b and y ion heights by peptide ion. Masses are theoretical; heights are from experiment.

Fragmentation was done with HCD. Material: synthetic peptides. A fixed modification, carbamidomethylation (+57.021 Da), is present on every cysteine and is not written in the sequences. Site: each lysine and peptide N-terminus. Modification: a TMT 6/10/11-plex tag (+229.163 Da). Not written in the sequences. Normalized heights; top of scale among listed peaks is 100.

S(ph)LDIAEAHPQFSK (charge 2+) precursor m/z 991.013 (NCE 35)
376.276 (19%) (y1);
397.169 (5%) (b1);
463.308 (12%) (y2);
486.777 (2%) (y6 2+);
610.376 (14%) (y3);
625.280 (8%) (b3);
678.877 (1%) (y10 2+);
738.435 (4%) (y4);
809.401 (3%) (b5);
835.488 (100%) (y5);
938.443 (3%) (b6);
972.546 (12%) (y6);
1009.480 (3%) (b7);
1043.583 (8%) (y7);
1172.626 (3%) (y8);
1243.663 (6%) (y9);
1356.747 (5%) (y10);
1471.774 (2%) (y11)

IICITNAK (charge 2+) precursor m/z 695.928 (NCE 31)
343.254 (81%) (b1);
376.276 (25%) (y1);
447.313 (15%) (y2);
456.338 (46%) (b2);
561.356 (18%) (y3);
616.369 (31%) (b3);
662.403 (49%) (y4);
729.453 (25%) (b4);
775.488 (28%) (y5);
830.501 (13%) (b5);
935.518 (63%) (y6);
944.544 (14%) (b6);
1015.581 (15%) (b7);
1048.602 (100%) (y7)

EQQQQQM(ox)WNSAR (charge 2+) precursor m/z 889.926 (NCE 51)
175.119 (82%) (y1);
246.156 (26%) (y2);
333.188 (14%) (y3);
359.213 (100%) (b1);
447.231 (16%) (y4);
487.271 (75%) (b2);
615.330 (72%) (b3);
633.310 (17%) (y5);
743.389 (41%) (b4);
871.447 (22%) (b5);
999.506 (5%) (b6)

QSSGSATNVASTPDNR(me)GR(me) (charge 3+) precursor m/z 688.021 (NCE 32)
265.662 (100%) (y4 2+);
358.229 (24%) (b1);
371.701 (11%) (y6 2+);
445.261 (8%) (b2);
530.316 (8%) (y4);
658.339 (11%) (y12 2+);
676.346 (13%) (b5);
742.395 (11%) (y6);
747.383 (19%) (b6);
809.401 (9%) (y16 2+);
848.431 (18%) (b7);
852.917 (19%) (y17 2+);
930.475 (9%) (y8);
962.474 (31%) (b8);
1532.739 (10%) (b14)

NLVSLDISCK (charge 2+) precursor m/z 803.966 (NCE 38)
344.213 (100%) (b1);
376.276 (35%) (y1);
457.297 (98%) (b2);
536.306 (28%) (y2);
556.366 (66%) (b3);
623.338 (51%) (y3);
643.398 (34%) (b4);
736.422 (53%) (y4);
756.482 (10%) (b5);
851.449 (24%) (y5);
871.509 (58%) (b6);
964.534 (12%) (y6);
984.593 (12%) (b7);
1051.566 (37%) (y7);
1071.625 (6%) (b8);
1150.634 (16%) (y8);
1263.718 (6%) (y9)

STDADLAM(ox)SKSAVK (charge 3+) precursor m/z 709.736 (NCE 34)
376.276 (60%) (y1);
495.839 (40%) (y5 2+);
533.277 (80%) (b3);
539.355 (40%) (y6 2+);
633.413 (40%) (y4);
704.934 (40%) (y9 2+);
719.341 (100%) (b5);
797.966 (20%) (y11 2+)

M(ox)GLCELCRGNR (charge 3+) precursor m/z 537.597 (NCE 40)
175.119 (78%) (y1);
251.646 (6%) (y4 2+);
289.162 (7%) (y2);
331.661 (4%) (y5 2+);
346.183 (41%) (y3);
377.206 (5%) (b1);
388.203 (53%) (y6 2+);
434.227 (20%) (b2);
452.725 (9%) (y7 2+);
532.740 (9%) (y8 2+);
547.311 (19%) (b3);
589.282 (11%) (y9 2+);
617.793 (100%) (y10 2+);
662.315 (3%) (y5);
707.342 (7%) (b4);
775.399 (4%) (y6);
836.384 (7%) (b5);
904.442 (2%) (y7)

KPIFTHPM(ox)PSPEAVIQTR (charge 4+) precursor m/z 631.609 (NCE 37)
175.119 (10%) (y1);
276.167 (3%) (y2);
294.218 (14%) (b1 2+);
394.918 (22%) (b6 3+);
399.286 (8%) (b3 2+);
404.225 (7%) (y3);
427.269 (7%) (b7 3+);
457.259 (27%) (y8 2+);
472.820 (24%) (b4 2+);
476.281 (33%) (b8 3+);
500.775 (2%) (y9 2+);
517.309 (16%) (y4);
523.344 (83%) (b5 2+);
537.642 (4%) (b10 3+);
549.301 (5%) (y10 2+);
587.428 (18%) (b1);
591.874 (100%) (b6 2+);
613.008 (3%) (b12 3+);
616.378 (17%) (y5);
622.819 (1%) (y11 2+);
636.687 (3%) (b13 3+);
671.345 (4%) (y12 2+);
687.415 (24%) (y6);
713.918 (7%) (b8 2+);
797.565 (2%) (b3);
816.457 (9%) (y7);
913.510 (53%) (y8);
919.008 (1%) (b12 2+);
944.633 (4%) (b4);
954.526 (1%) (b13 2+);
1000.542 (6%) (y9);
1045.681 (11%) (b5);
1097.595 (48%) (y10);
1182.740 (2%) (b6)

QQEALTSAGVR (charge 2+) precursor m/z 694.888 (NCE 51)
175.119 (100%) (y1);
274.187 (7%) (y2);
331.209 (8%) (y3);
358.229 (74%) (b1);
402.246 (13%) (y4);
486.287 (48%) (b2);
489.278 (10%) (y5);
590.326 (5%) (y6);
615.330 (76%) (b3);
686.367 (53%) (b4);
703.410 (3%) (y7);
774.447 (7%) (y8);
799.451 (11%) (b5);
900.499 (2%) (b6);
903.489 (2%) (y9);
987.531 (1%) (b7);
1031.548 (1%) (y10);
1214.658 (1%) (b10)

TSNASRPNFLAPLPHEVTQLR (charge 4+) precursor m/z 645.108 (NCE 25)
490.270 (60%) (y8 2+);
611.670 (20%) (b15 3+);
654.685 (20%) (b16 3+);
694.878 (60%) (b11 2+);
745.420 (20%) (y6);
799.946 (100%) (b13 2+)